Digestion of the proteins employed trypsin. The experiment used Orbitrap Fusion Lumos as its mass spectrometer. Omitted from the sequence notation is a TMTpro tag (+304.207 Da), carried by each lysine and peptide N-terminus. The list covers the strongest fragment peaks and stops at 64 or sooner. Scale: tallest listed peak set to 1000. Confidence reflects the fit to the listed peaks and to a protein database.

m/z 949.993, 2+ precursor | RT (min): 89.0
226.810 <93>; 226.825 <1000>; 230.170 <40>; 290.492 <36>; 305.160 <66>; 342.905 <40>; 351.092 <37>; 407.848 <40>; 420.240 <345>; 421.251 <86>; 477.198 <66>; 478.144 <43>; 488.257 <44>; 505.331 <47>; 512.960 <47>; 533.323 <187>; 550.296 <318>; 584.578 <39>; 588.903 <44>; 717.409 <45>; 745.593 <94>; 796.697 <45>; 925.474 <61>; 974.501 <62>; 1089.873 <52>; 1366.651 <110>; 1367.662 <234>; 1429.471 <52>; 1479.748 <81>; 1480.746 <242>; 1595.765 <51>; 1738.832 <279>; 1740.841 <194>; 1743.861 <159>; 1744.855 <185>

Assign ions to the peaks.
421.251 (y3 +VFR), 550.296 (y4 +E), 925.474 (y7 +IFD), 1366.651 (y11), 1479.748 (y12 +L), 420.240 (b1 +D), 533.323 (b2 +L), 717.409 (b4 +PS), 974.501 (b6 +QE), 305.160 (y2-NH3), 505.331 (a2)

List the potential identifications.
DLPSQEIFDEVFR, probability 0.99

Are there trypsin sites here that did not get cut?
The peptide contains none.